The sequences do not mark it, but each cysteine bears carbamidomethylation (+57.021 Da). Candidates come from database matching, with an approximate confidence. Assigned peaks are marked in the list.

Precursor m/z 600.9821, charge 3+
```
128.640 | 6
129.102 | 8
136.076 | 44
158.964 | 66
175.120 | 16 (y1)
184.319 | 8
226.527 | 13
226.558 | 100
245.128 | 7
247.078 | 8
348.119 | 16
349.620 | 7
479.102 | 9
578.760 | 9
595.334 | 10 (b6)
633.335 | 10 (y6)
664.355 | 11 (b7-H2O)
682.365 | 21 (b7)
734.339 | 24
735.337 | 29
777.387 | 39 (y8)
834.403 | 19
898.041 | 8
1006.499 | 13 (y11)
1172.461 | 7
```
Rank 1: QRAPAASIGTAGSTSAAQR [0.90]
Chemical formula: C72H125N27O27 | Theoretical neutral mass: 1799.9238 Da | Protein match: Uncharacterized protein (FOMPIDRAFT_1038295, S8DTN6) | Residues: 621-639 | Observed mass: 1799.924 Da | Residues the ladder does not order: Q1-A6, G9-A11, G12-S13, T14-Q18

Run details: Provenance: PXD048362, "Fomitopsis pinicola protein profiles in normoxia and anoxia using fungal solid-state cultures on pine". Species of origin: Fomitopsis pinicola. Protein digestion was performed with trypsin. MS instrument: Orbitrap Exploris 480.